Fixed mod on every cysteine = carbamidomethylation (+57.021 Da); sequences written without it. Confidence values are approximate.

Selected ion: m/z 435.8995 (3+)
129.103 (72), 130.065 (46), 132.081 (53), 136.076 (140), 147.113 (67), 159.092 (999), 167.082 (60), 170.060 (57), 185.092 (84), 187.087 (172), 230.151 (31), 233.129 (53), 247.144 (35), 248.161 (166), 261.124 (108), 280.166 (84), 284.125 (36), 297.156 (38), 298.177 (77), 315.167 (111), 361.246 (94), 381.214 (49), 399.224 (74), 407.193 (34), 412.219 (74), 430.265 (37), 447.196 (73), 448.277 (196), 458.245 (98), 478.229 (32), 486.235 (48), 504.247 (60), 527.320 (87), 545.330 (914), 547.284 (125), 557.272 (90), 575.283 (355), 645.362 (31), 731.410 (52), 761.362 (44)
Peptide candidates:
1) KDAPYWPSLTK (99%)
Mods: none | Formula: C62H92N14O17 | Calculated mass: 1304.6765 Da | Mass error: +0.1 ppm | Explained intensity: 84% | Backbone bonds with an ion: 8 of 10 | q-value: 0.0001 | Neutral mass: 1304.677 Da | Residues whose order the peaks leave open: K1-A3
Peak annotations:
129.103	y1-H2O
136.076	immonium Y
147.113	y1
159.092	immonium W
167.082	int PS-H2O
185.092	int PS
230.151	y2-H2O
233.129	int PY-CO
248.161	y2
261.124	int PY
280.166	int PSL-H2O
284.125	int DAP
297.156	b3-H2O
298.177	int PSL
315.167	b3
361.246	y3
399.224	int PSLT
412.219	b4
430.265	y4-H2O
448.277	y4
527.320	y5-H2O
545.330	y5
547.284	a5
557.272	b5-H2O
575.283	b5
731.410	y6
761.362	b6

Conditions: Species in the dataset: Spodoptera frugiperda and Trichoplusia ni. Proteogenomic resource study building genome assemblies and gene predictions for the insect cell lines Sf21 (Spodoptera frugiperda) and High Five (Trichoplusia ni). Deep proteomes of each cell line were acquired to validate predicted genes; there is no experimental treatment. Experimental condition: strain: High Five; material: cells; extract: tryptic peptides, high pH reversed-phase prefractionated; method: MaxQuant Andromeda peak list, HCD FTMS. Protein cleavage by trypsin. Peaks come from MaxQuant's processed lists, in which most multiply charged fragments are given as 1+.